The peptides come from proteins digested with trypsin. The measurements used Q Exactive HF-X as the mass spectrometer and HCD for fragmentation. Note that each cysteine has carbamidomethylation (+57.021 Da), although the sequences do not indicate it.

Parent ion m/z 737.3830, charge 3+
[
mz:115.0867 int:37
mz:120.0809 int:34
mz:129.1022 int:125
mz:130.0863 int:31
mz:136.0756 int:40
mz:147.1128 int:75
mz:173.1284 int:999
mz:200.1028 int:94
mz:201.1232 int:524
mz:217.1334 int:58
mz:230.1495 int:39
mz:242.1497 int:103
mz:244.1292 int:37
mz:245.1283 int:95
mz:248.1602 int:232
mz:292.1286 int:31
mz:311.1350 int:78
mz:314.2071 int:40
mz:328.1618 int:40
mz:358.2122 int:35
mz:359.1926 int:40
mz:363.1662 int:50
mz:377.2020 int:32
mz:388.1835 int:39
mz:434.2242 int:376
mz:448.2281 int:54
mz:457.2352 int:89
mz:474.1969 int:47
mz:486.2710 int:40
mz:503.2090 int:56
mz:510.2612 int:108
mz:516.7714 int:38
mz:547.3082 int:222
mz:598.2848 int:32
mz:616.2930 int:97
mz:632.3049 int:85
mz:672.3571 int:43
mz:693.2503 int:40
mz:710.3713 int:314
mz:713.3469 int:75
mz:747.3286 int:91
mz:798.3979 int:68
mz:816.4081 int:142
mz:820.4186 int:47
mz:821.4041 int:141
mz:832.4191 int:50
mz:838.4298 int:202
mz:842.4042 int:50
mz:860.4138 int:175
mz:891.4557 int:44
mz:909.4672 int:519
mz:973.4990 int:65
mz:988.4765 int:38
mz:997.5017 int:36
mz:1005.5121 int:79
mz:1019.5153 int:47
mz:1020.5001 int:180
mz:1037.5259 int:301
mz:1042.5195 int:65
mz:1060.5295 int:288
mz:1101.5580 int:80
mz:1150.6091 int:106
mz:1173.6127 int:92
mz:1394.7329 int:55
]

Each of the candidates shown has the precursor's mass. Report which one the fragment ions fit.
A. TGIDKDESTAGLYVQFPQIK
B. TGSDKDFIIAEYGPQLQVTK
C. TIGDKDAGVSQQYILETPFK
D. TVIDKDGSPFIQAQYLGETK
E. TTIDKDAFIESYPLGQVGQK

TVIDKDGSPFIQAQYLGETK, choice D. The matched b and y ions number 1 for A, 2 for B, 1 for C, 21 for D and 2 for E.

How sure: 99%
Assignments: 147.1128: y1, 248.1602: y2, 377.2020: y3, 434.2242: y4, 547.3082: y5, 710.3713: y6, 838.4298: y7, 909.4672: y8, 1037.5259: y9, 1150.6091: y10, 1394.7329: y12, 891.4557: y16²⁺, 1005.5121: y18²⁺, 201.1232: b2, 314.2071: b3, 672.3571: b6, 816.4081: b8, 457.2352: b9²⁺, 1060.5295: b10, 1173.6127: b11, 832.4191: b15²⁺, 129.1022: y1-H2O, 130.0863: y1-NH3, 230.1495: y2-H2O, 359.1926: y3-H2O, 820.4186: y7-H2O, 821.4041: y7-NH3, 1019.5153: y9-H2O, 1020.5001: y9-NH3, 510.2612: y9-H2O²⁺, 798.3979: b8-H2O, 448.2281: b9-H2O²⁺, 1042.5195: b10-H2O, 173.1284: a2, 200.1028: int(QA), 217.1334: int(PF-CO), 242.1497: int(IQ), 244.1292: int(DK), 245.1283: int(PF), 292.1286: int(QY), 328.1618: int(QAQ), 358.2122: int(PFI), 363.1662: int(AQY), 388.1835: int(KDGS), 486.2710: int(PFIQ), 120.0809: imm(F), 136.0756: imm(Y)